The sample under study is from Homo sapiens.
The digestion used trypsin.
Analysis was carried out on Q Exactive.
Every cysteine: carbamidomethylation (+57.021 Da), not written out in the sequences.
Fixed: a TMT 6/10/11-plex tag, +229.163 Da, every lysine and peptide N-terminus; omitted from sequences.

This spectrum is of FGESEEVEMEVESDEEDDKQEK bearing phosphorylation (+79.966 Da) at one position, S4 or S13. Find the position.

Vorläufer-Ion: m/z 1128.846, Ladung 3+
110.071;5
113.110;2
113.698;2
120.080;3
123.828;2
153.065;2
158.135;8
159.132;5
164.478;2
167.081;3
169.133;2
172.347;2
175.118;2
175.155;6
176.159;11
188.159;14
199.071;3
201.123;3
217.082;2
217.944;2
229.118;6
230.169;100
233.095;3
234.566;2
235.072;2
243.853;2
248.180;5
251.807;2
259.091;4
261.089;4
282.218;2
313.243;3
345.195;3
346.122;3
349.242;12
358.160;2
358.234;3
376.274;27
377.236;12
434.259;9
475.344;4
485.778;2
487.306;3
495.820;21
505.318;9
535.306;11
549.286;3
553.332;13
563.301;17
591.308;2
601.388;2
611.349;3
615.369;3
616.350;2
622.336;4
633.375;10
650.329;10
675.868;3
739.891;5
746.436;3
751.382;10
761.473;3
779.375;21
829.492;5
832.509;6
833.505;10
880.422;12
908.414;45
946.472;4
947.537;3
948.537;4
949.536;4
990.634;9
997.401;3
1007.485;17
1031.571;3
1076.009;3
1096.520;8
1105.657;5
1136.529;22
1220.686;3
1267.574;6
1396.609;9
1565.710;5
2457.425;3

Looking at b5 at 779.375, b6 at 908.414 and b8 at 1136.529, the match is with S13, not with S4. S13 is the modified position, so the peptide reads FGESEEVEMEVES[Phospho]DEEDDKQEK.

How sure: high
Fragment assignments: 376.274 is y1 | 505.318 is y2 | 633.375 is y3 | 990.634 is y4 | 495.820 is y4^2 | 1105.657 is y5 | 553.332 is y5^2 | 1220.686 is y6 | 739.891 is y8^2 | 377.236 is b1 | 434.259 is b2 | 563.301 is b3 | 650.329 is b4 | 779.375 is b5 | 908.414 is b6 | 1007.485 is b7 | 1136.529 is b8 | 1267.574 is b9 | 1396.609 is b10 | 487.306 is y2-18 | 615.369 is y3-18 | 616.350 is y3-17 | 1076.009 is y14-98^2 | 349.242 is a1 | 535.306 is a3 | 622.336 is a4 | 751.382 is a5 | 880.422 is a6 | 199.071 is int(ES-18) | 201.123 is int(EV-28) | 217.082 is int(ES) | 229.118 is int(EV) | 233.095 is int(EM-28) | 259.091 is int(EE) | 261.089 is int(EM) | 346.122 is int(ESE) | 358.160 is int(EEV) | 120.080 is F immonium | 230.169 is tag ion